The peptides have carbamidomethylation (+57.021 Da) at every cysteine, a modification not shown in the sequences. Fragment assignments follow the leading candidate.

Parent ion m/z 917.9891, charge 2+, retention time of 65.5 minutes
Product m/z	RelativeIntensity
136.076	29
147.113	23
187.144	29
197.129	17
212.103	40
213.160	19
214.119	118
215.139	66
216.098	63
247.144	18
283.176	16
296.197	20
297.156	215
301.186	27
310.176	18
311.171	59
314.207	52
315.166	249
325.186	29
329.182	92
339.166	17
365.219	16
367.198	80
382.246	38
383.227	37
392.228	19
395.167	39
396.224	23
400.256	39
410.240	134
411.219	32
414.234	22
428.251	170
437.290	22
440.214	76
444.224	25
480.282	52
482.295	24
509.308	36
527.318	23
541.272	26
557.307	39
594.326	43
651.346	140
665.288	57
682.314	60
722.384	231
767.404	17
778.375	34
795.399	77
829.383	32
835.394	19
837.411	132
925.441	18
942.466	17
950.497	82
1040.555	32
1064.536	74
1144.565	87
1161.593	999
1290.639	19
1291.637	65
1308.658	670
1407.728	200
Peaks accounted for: 147.113 y1, 310.176 y2, 367.198 y3, 480.282 y4, 594.326 y5, 651.346 y6, 722.384 y7, 837.411 y8, 950.497 y9, 1064.536 y10, 1161.593 y11, 1308.658 y12, 1407.728 y13, 214.119 b2, 315.166 b3, 428.251 b4, 527.318 b5, 1144.565 y11-NH3, 1290.639 y12-H2O, 1291.637 y12-NH3, 297.156 b3-H2O, 410.240 b4-H2O, 509.308 b5-H2O, 400.256 a4, 187.144 int(TL-CO), 197.129 int(TL-H2O), 212.103 int(PN), 213.160 int(LV), 215.139 int(TL), 216.098 int(NT), 247.144 int(VF), 296.197 int(TLV-H2O), 311.171 int(NTL-H2O), 314.207 int(TLV), 325.186 int(PNL), 329.182 int(NTL), 440.214 int(PNLD), 136.076 imm(Y)
Best candidate: VNTLVFPNLDAGNIGYK, high, 99%
Modified residues: none | Molecular formula: C84H131N21O25 | Error: +0.6 ppm | Intensity explained: 85% | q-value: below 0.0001 | Measured neutral mass: 1833.964 Da | Stretches of unproven order: V1-N2

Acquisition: Recorded for this sample: organism: Treponema phagedenis; material: cell pellet. The proteins were cleaved with trypsin. What were the spectra measured on? Q Exactive.